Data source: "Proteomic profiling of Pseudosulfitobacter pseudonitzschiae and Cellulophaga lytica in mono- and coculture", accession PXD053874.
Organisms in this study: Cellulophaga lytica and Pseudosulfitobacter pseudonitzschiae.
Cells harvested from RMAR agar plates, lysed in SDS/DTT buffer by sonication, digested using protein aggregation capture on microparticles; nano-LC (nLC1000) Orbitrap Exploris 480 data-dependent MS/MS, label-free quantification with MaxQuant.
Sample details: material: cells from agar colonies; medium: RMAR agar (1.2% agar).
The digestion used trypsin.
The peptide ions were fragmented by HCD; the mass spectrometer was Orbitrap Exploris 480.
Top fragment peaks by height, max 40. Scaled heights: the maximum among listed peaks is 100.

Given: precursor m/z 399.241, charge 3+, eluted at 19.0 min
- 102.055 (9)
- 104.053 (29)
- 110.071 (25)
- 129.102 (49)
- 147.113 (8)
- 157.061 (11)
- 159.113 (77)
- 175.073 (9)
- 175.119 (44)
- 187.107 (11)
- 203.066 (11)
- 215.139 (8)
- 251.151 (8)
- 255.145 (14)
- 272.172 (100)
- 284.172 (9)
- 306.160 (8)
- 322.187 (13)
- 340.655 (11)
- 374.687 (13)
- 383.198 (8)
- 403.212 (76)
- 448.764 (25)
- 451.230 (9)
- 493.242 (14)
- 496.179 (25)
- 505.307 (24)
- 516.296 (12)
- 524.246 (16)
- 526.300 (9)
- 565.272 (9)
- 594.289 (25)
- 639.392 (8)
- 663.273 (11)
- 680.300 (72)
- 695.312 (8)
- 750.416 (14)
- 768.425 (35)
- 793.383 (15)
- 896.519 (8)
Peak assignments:
147.113,y1 +K
284.172,y2 +H
526.300,y4 +EL
768.425,y6 +EI
896.519,y7 +K
448.764,y7^2
505.307,y8^2 +I
187.107,b2 +SV
129.102,y1-H2O
750.416,y6-H2O
516.296,b9-H2O^2
159.113,a2
102.055,imm(E)
110.071,imm(H)
Candidate: SVIKEIELHK
Certainty: near certain, 99%
Chemical formula: C54H94N14O16; Theoretical neutral mass: 1194.6972 Da; Intensity explained: 35%; Bond coverage: 6 of 9; Protein: Serine O-acetyltransferase (Celly_2944, F0RC97); Location: 5-14